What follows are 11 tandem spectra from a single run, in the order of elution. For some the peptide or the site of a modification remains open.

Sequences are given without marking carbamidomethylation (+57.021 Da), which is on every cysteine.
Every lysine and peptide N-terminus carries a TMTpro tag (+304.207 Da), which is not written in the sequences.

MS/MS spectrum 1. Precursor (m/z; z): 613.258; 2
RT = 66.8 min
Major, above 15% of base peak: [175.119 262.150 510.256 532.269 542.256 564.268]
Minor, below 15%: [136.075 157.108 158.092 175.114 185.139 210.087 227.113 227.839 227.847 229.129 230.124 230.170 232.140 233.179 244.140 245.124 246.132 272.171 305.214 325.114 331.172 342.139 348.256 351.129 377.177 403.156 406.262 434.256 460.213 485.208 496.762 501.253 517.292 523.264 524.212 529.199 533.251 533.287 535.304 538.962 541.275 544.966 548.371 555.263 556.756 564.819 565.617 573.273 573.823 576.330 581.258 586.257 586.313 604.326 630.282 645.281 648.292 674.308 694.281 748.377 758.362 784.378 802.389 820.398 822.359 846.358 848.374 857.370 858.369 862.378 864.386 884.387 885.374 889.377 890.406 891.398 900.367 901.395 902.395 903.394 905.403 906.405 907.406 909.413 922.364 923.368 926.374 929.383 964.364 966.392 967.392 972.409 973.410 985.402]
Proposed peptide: ETS[+79.9663]M[+15.9949]DSR (0.95)
Bonds covered: 6 of 6
Taxon: Homo sapiens
Assigned peaks:
* 157.11 = y1-18
* 158.09 = y1-17
* 175.12 = y1
* 244.14 = y2-18
* 245.12 = y2-17
* 262.15 = y2
* 305.21 = intact tag
* 377.18 = y3
* 406.26 = a1
* 434.26 = b1
* 460.21 = y4-64
* 517.29 = b2-18
* 524.21 = y4
* 535.30 = b2
* 564.27 = prec-98^2
* 581.26 = prec-64^2
* 604.33 = b3-98
* 674.31 = a3
* 694.28 = y6-98
* 900.37 = b5-64
* 964.36 = b5

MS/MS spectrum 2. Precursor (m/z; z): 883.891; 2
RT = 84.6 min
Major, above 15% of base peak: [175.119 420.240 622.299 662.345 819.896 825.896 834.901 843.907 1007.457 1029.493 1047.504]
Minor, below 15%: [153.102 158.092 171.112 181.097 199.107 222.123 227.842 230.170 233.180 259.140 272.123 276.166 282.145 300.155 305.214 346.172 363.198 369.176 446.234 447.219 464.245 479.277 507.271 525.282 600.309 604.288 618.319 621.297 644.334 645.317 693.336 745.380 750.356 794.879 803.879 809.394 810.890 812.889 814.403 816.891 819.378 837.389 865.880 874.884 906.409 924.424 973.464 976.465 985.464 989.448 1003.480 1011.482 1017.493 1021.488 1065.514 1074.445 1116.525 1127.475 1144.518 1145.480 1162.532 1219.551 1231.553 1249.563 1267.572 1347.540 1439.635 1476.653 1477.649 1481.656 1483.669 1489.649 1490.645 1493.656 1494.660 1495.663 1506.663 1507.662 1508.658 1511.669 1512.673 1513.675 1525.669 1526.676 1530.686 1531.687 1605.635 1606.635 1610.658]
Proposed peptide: DSDAGSST[+79.9663]PTTSTR (0.98)
Bonds covered: 12 of 13
Taxon: Homo sapiens
Assigned peaks:
* 158.09 = y1-17
* 171.11 = internal PT-28
* 175.12 = y1
* 181.10 = internal PT-18
* 199.11 = internal PT
* 259.14 = y2-17
* 276.17 = y2
* 282.15 = internal PTT-18
* 300.16 = internal PTT
* 305.21 = intact tag
* 346.17 = y3-17
* 363.20 = y3
* 420.24 = b1
* 446.23 = y4-18
* 447.22 = y4-17
* 464.25 = y4
* 479.28 = a2
* 507.27 = b2
* 604.29 = b3-18
* 622.30 = b3
* 644.33 = y6-18
* 645.32 = y6-17
* 662.35 = y6
* 693.34 = b4
* 745.38 = y7-98
* 750.36 = b5
* 809.39 = a6
* 819.38 = b6-18
* 834.90 = prec-98^2
* 837.39 = b6
* 874.88 = prec-18^2
* 906.41 = b7-18
* 924.42 = b7
* 976.47 = y10-98
* 1007.46 = b8-98
* 1047.50 = y11-98
* 1074.45 = y10
* 1127.48 = y11-18
* 1145.48 = y11
* 1162.53 = y12-98
* 1249.56 = y13-98
* 1347.54 = y13

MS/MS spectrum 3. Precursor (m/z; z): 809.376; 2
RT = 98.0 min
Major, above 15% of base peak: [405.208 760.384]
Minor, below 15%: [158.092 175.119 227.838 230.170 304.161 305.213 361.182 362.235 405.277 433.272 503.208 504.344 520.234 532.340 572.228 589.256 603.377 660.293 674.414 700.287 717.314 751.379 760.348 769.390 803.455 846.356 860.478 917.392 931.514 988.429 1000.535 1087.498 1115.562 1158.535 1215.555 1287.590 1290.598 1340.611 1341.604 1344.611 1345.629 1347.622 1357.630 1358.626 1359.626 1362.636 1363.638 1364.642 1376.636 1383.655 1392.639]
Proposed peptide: GAVAAEGAS[+79.9663]DTER (0.99)
Bonds covered: 12 of 12
Taxon: Homo sapiens
Assigned peaks:
* 158.09 = y1-17
* 175.12 = y1
* 304.16 = y2
* 305.21 = intact tag
* 362.24 = b1
* 405.21 = y3
* 405.28 = a2
* 433.27 = b2
* 503.21 = y4-17
* 504.34 = a3
* 520.23 = y4
* 532.34 = b3
* 589.26 = y5-98
* 603.38 = b4
* 660.29 = y6-98
* 674.41 = b5
* 717.31 = y7-98
* 760.38 = prec-98^2
* 803.46 = b6
* 846.36 = y8-98
* 860.48 = b7
* 917.39 = y9-98
* 931.51 = b8
* 988.43 = y10-98
* 1000.54 = b9-98
* 1087.50 = y11-98
* 1115.56 = b10-98
* 1158.54 = y12-98

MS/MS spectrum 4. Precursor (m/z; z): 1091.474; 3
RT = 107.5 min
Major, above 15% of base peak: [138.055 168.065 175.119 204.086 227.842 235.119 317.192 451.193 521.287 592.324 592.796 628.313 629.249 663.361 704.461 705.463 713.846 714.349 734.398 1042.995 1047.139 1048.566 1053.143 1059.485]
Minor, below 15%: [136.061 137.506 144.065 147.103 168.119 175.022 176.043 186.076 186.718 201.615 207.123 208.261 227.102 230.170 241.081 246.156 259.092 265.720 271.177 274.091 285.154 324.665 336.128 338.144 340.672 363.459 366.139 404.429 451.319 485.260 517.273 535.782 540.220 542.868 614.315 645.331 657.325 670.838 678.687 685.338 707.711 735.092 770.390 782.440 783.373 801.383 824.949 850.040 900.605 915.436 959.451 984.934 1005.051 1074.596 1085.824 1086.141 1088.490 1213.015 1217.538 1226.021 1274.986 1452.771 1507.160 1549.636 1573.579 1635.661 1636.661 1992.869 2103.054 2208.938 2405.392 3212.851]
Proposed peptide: SEAAAPHTDAGGGLSSDEEEGTSS[+79.9663]QAEAAR (0.90); else SEAAAPHTDAGGGLSSDEEEGTS[+79.9663]SQAEAAR (0.05)
Too few site-determining ions to place the modification firmly.
Bonds covered: 14 of 29
Taxon: Homo sapiens
Assigned peaks, assuming the first:
* 175.12 = y1
* 246.16 = y2
* 285.15 = internal GGGL
* 317.19 = y3
* 451.19 = internal PHTD
* 517.27 = y5
* 521.29 = b2
* 592.32 = b3
* 592.80 = b9^2
* 628.31 = b10^2
* 645.33 = y6
* 663.36 = b4
* 685.34 = b12^2
* 713.85 = b13^2
* 714.35 = y7-98
* 734.40 = b5
* 770.39 = b14^2
* 801.38 = y8-98
* 959.45 = y10-98
* 1088.49 = y11-98
* 1217.54 = y12-98
* 1635.66 = y16-98
* 1636.66 = y16-98 iso1

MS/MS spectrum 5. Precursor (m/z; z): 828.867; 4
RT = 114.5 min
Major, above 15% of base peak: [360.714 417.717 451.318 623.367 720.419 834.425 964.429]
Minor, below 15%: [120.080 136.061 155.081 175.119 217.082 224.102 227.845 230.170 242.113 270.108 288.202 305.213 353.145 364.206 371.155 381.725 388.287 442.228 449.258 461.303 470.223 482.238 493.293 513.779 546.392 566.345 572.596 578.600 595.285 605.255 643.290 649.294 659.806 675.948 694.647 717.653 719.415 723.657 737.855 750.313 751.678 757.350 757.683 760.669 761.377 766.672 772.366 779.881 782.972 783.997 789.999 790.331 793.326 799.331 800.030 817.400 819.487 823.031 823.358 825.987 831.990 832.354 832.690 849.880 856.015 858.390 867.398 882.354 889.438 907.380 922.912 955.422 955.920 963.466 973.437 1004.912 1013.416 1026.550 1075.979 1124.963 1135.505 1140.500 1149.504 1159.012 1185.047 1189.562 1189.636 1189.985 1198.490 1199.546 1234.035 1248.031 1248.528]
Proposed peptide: REEDEPEERS[+79.9663]GDET[+79.9663]PGSEVPGDK (0.95)
Bonds covered: 12 of 22
Taxon: Homo sapiens
Assigned peaks:
* 155.08 = internal PG
* 217.08 = internal SE
* 224.10 = internal PGS-18
* 242.11 = internal PGS
* 270.11 = internal PGD
* 305.21 = intact tag
* 360.71 = y4^2
* 371.16 = internal PGSE
* 417.72 = b4^2
* 451.32 = y1
* 470.22 = internal PGSEV
* 482.24 = b5^2
* 566.35 = y2
* 595.29 = b7^2
* 605.26 = b12^3
* 623.37 = y3
* 659.81 = b8^2
* 720.42 = y4
* 737.86 = b9^2
* 772.37 = b10-98^2
* 784.00 = y18^3
* 817.40 = b4-17
* 819.49 = y5
* 831.99 = b18^3
* 834.43 = b4
* 858.39 = b12-98^2
* 907.38 = b12^2
* 922.91 = b13-98^2
* 963.47 = b5
* 1013.42 = b14-98^2
* 1189.56 = b7
* 1189.64 = y9
* 1198.49 = b18-98^2
* 1248.03 = b19-98^2
* 1248.53 = y20-98^2

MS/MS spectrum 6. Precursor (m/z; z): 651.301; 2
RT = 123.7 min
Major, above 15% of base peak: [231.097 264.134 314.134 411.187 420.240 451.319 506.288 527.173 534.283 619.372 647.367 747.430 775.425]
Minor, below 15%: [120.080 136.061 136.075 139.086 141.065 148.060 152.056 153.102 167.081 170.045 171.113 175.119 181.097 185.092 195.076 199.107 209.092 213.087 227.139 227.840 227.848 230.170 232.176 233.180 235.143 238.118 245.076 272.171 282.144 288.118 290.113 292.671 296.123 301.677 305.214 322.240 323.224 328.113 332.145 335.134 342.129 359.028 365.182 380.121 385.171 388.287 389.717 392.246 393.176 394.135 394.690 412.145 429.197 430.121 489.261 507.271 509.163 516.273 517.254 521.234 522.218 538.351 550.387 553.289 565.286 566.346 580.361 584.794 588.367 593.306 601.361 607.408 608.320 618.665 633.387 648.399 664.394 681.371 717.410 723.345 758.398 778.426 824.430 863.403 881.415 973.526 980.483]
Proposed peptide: DNIQPTT[+79.9663]E (0.99)
Bonds covered: 7 of 7
Taxon: Homo sapiens
Assigned peaks:
* 148.06 = y1
* 171.11 = internal PT-28
* 181.10 = internal PT-18
* 199.11 = internal PT
* 231.10 = y2-98
* 305.21 = intact tag
* 332.15 = y3-98
* 380.12 = internal PTT[+79.9663]
* 392.25 = a1
* 420.24 = b1
* 429.20 = y4-98
* 430.12 = y3
* 506.29 = a2
* 509.16 = y4-18
* 516.27 = b2-18
* 517.25 = b2-17
* 527.17 = y4
* 534.28 = b2
* 619.37 = a3
* 647.37 = b3
* 747.43 = a4
* 758.40 = b4-17
* 775.43 = b4
* 973.53 = b6

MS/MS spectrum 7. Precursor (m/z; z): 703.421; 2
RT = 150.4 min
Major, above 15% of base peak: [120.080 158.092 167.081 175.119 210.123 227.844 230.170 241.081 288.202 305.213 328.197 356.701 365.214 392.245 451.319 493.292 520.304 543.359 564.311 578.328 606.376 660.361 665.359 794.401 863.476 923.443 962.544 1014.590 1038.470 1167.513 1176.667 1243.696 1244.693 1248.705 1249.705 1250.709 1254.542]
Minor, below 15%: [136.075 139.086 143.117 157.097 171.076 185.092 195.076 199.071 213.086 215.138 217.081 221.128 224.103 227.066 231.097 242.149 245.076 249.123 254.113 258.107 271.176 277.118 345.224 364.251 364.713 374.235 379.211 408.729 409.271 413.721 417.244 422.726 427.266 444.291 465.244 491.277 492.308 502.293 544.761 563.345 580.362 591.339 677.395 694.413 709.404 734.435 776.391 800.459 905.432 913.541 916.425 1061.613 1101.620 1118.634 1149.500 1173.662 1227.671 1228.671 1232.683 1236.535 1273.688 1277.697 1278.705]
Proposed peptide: STLQEVVGIR (0.99)
Bonds covered: 9 of 9
Taxon: Homo sapiens
Assigned peaks:
* 158.09 = y1-17
* 175.12 = y1
* 271.18 = y2-17
* 288.20 = y2
* 305.21 = intact tag
* 328.20 = y3-17
* 345.22 = y3
* 364.25 = a1
* 392.25 = b1
* 427.27 = y4-17
* 444.29 = y4
* 493.29 = b2
* 543.36 = y5
* 606.38 = b3
* 694.41 = prec-18^2
* 734.44 = b4
* 800.46 = y7
* 863.48 = b5
* 913.54 = y8
* 962.54 = b6
* 1014.59 = y9
* 1061.61 = b7
* 1118.63 = b8

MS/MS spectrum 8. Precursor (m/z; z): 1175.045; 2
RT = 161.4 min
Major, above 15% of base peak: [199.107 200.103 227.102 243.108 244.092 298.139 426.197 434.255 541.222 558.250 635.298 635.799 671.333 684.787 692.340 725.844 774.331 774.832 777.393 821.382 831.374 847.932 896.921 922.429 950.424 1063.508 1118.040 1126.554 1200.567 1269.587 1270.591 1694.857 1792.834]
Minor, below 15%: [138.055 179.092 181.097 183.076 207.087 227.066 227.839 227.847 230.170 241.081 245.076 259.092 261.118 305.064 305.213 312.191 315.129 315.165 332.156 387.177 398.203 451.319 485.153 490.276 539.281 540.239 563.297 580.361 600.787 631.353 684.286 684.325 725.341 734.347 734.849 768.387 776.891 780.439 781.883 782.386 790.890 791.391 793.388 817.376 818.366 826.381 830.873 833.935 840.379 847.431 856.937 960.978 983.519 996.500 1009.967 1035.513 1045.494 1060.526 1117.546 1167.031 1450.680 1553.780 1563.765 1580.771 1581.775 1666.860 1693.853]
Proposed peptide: EEEEEIHS[+79.9663]PTLLPEAQN (0.99)
Bonds covered: 12 of 16
Taxon: Homo sapiens
Assigned peaks:
* 243.11 = y2-18
* 244.09 = y2-17
* 261.12 = y2
* 298.14 = internal PEA
* 305.21 = intact tag
* 312.19 = internal PTL
* 315.13 = y3-17
* 332.16 = y3
* 426.20 = internal PEAQ
* 434.26 = b1
* 540.24 = y5-18
* 541.22 = y5-17
* 558.25 = y5
* 563.30 = b2
* 635.30 = b8-98^2
* 635.80 = b8-98^2 iso1
* 671.33 = y6
* 684.29 = b8^2
* 684.79 = b8^2 iso1
* 692.34 = b3
* 734.35 = b10-98^2
* 734.85 = b10-98^2 iso1
* 774.33 = b10-18^2
* 774.83 = b10-18^2 iso1
* 790.89 = b11-98^2
* 791.39 = b11-98^2 iso1
* 793.39 = a4
* 821.38 = b4
* 830.87 = b11-18^2
* 831.37 = b11-18^2 iso1
* 847.43 = b12-98^2
* 922.43 = a5
* 950.42 = b5
* 1035.51 = a6
* 1045.49 = b6-18
* 1063.51 = b6
* 1200.57 = b7
* 1269.59 = b8-98
* 1270.59 = b8-98 iso1
* 1580.77 = b11-98
* 1581.78 = b11-98 iso1
* 1693.85 = b12-98

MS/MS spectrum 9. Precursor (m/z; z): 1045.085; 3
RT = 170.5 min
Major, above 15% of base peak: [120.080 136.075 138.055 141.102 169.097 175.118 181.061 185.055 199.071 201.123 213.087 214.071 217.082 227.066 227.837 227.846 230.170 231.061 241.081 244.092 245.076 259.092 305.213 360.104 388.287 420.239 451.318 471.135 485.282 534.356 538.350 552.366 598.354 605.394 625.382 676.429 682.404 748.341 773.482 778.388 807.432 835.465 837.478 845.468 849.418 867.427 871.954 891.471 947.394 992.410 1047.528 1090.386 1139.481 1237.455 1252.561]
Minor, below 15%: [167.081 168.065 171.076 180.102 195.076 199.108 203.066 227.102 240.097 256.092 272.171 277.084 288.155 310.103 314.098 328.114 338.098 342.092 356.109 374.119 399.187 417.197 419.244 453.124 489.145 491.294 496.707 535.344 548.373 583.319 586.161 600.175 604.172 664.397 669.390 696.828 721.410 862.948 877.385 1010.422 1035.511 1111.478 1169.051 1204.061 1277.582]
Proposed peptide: DSGS[+79.9663]DEDFLM[+15.9949]EDDDDSDYGSSK (0.75); else DS[+79.9663]GSDEDFLM[+15.9949]EDDDDSDYGSSK (0.25)
Too few site-determining ions to place the modification firmly.
Taxon: Homo sapiens
Assigned peaks, assuming the first:
* 120.08 = immonium F
* 136.08 = immonium Y
* 305.21 = intact tag
* 342.09 = internal DED-18
* 360.10 = internal DED
* 420.24 = b1
* 451.32 = y1
* 538.35 = y2
* 625.38 = y3
* 664.40 = y4-18
* 682.40 = y4
* 748.34 = b5-98
* 845.47 = y5
* 877.39 = b6-98
* 992.41 = b7-98
* 1047.53 = y7
* 1090.39 = b7
* 1139.48 = b8-98
* 1237.46 = b8
* 1252.56 = b9-98
* 1277.58 = y9

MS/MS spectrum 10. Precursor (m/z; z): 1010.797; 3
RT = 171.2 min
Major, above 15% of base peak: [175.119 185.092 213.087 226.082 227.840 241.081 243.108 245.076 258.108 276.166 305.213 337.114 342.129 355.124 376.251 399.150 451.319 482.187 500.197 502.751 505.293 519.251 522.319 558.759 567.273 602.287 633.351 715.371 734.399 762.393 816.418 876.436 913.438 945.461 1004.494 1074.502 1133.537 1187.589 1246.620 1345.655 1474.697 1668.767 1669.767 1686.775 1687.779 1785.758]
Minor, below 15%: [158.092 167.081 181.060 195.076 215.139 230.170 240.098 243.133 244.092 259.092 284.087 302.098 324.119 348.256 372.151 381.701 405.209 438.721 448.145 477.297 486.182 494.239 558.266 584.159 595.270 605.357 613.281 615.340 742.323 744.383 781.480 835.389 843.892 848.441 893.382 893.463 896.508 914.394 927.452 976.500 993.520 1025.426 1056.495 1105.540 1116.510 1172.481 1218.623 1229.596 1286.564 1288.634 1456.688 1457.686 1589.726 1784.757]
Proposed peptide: AEQENQELPDEGTLEETLT[+79.9663]NETR (0.99)
Bonds covered: 14 of 22
Taxon: Homo sapiens
Assigned peaks:
* 158.09 = y1-17
* 175.12 = y1
* 185.09 = internal PD-28
* 213.09 = internal PD
* 215.14 = internal TL
* 226.08 = internal EN-18
* 240.10 = internal EQ-18
* 241.08 = internal EE-18
* 243.11 = internal NQ
* 243.13 = internal EL
* 244.09 = internal EN
* 245.08 = internal DE
* 258.11 = internal EQ
* 259.09 = internal EE
* 276.17 = y2
* 284.09 = internal DEG-18
* 302.10 = internal DEG
* 305.21 = intact tag
* 324.12 = internal PDE-18
* 342.13 = internal PDE
* 348.26 = a1
* 372.15 = internal QEN
* 376.25 = b1
* 399.15 = internal PDEG
* 405.21 = y3
* 477.30 = a2
* 500.20 = internal PDEGT
* 505.29 = b2
* 519.25 = y4
* 602.29 = y5-98
* 605.36 = a3
* 613.28 = internal PDEGTL
* 615.34 = b3-18
* 633.35 = b3
* 715.37 = y6-98
* 734.40 = a4
* 744.38 = b4-18
* 762.39 = b4
* 816.42 = y7-98
* 843.89 = y15-98^2
* 848.44 = a5
* 876.44 = b5
* 914.39 = y7
* 945.46 = y8-98
* 976.50 = a6
* 1004.49 = b6
* 1025.43 = y8-18
* 1074.50 = y9-98
* 1105.54 = a7
* 1116.51 = b7-17
* 1133.54 = b7
* 1172.48 = y9
* 1187.59 = y10-98
* 1218.62 = a8
* 1229.60 = b8-17
* 1246.62 = b8
* 1288.63 = y11-98
* 1345.66 = y12-98
* 1474.70 = y13-98
* 1589.73 = y14-98
* 1686.78 = y15-98
* 1687.78 = y15-98 iso1
* 1784.76 = y15
* 1785.76 = y15 iso1

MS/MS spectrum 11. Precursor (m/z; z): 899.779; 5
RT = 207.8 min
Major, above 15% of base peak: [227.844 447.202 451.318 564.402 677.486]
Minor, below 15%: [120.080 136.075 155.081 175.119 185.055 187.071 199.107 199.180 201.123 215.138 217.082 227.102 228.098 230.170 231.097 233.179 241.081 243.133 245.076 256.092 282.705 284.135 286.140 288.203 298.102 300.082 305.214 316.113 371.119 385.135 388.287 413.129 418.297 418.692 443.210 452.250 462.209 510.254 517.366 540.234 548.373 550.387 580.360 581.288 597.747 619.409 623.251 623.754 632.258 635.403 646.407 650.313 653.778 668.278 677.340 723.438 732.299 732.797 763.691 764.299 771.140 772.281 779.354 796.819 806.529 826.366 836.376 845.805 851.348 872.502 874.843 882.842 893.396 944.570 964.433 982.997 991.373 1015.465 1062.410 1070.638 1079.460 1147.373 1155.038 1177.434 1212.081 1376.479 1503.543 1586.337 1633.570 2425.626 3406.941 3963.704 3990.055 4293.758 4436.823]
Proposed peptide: M[+15.9949]ES[+79.9663]EGGADDS[+79.9663]AEEGDLLDDDDNEDRGDDQLELIK (0.90)
Bonds covered: 10 of 33
Taxon: Homo sapiens
Assigned peaks:
* 282.71 = y2^2
* 286.14 = internal GDL
* 298.10 = internal EEG-18
* 305.21 = intact tag
* 316.11 = internal EEG
* 451.32 = y1
* 452.25 = b1
* 564.40 = y2
* 581.29 = b2
* 650.31 = b3-98
* 677.49 = y3
* 779.35 = b4-98
* 806.53 = y4
* 836.38 = b5-98
* 893.40 = b6-98
* 964.43 = b7-98
* 991.37 = b6
* 1062.41 = b7
* 1079.46 = b8-98
* 1155.04 = y17^2
* 1177.43 = b8

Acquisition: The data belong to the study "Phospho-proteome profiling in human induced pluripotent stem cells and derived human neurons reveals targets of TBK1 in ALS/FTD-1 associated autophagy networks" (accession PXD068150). Derived from Homo sapiens. Sample conditions: method: TMTpro 18-plex, Orbitrap HCD MS2. Enzyme used for proteolysis: trypsin. Tandem mass spectra were obtained by HCD.